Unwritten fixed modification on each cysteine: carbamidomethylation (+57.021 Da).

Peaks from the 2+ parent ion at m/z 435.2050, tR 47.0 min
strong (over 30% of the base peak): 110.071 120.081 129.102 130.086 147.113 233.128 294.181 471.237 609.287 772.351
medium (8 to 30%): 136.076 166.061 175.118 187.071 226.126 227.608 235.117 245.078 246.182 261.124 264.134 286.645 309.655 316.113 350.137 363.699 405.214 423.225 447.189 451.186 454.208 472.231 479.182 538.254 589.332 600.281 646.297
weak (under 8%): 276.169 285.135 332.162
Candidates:
- PYADEFK - 99%
Modifications: none
Elemental formula: C41H56N8O13
Theoretical neutral mass: 868.3967 Da
Intensity explained: 69%
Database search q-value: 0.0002
Protein match: Apolipoprotein A-IV (APOA4, P06727)
Protein positions: 203-209
Observed mass: 868.395 Da
Order not shown by the fragments: none
Assigned peaks: 120.08 = imm F | 129.10 = y(1)-H2O | 130.09 = y(1)-NH3 | 136.08 = imm Y | 147.11 = y(1) | 187.07 = internal AD | 233.13 = a(2) | 245.08 = internal DE | 261.12 = b(2) | 276.17 = y(2)-H2O | 294.18 = y(2) | 316.11 = internal ADE | 332.16 = b(3) | 350.14 = internal YAD | 405.21 = y(3)-H2O | 423.23 = y(3) | 447.19 = b(4) | 479.18 = internal YADE | 538.25 = y(4) | 609.29 = y(5) | 772.35 = y(6)

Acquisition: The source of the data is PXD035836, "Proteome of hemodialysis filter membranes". Source organism: Homo sapiens. Proteins adsorbed to used hemodialysis filter membranes from end-stage renal disease patients were eluted with a chaotropic buffer and characterised by shotgun proteomics to define a core membrane-bound proteome. The design covers inter-patient variability (one dialyzer per patient, helixone versus standard polysulfone membranes) and intra-patient stability (four dialyzers of one patient over 10 days). Sample conditions: material: hemodialysis membrane eluate; clinical group: end stage renal disease; treatment: hemodialysis; extract: chaotropic buffer elution; time: day 9; method: Orbitrap Exploris 480 with FAIMS. Peptides were generated by digestion with trypsin. Ions fragmented via HCD.